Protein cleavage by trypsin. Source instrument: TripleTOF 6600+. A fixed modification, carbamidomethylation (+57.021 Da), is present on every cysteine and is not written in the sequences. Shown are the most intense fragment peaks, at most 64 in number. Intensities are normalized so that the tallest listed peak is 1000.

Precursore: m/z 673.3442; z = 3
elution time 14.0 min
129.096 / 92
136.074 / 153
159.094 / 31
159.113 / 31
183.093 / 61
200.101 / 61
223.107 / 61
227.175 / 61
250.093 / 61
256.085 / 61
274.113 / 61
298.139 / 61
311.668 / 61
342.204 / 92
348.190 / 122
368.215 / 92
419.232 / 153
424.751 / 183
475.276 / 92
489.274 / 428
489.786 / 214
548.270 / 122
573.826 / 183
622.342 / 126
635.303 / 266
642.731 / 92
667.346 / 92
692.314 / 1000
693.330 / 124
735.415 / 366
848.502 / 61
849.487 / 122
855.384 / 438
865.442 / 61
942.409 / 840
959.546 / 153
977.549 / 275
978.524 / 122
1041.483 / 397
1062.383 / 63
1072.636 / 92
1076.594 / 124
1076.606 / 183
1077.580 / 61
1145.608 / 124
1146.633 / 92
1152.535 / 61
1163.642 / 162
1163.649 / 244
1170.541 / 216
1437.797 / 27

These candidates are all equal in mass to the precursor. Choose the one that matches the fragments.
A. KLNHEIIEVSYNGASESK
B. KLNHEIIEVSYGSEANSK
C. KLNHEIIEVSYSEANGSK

Answer: B (KLNHEIIEVSYGSEANSK). Matched b and y ions: 15 for A, 19 for B and 15 for C.

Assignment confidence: near certain, 99%
Interpreted peaks: 348.190 y3 | 419.232 y4 | 548.270 y5 | 635.303 y6 | 692.314 y7 | 855.384 y8 | 942.409 y9 | 1041.483 y10 | 1170.541 y11 | 622.342 b5 | 311.668 b5^2 | 735.415 b6 | 368.215 b6^2 | 848.502 b7 | 424.751 b7^2 | 977.549 b8 | 489.274 b8^2 | 1076.606 b9 | 1163.642 b10 | 1152.535 y11-18 | 475.276 b4-18 | 959.546 b8-18 | 1146.633 b10-17 | 667.346 parent-18^3 | 227.175 internal-II | 342.204 internal-IEV | 136.074 imm. Y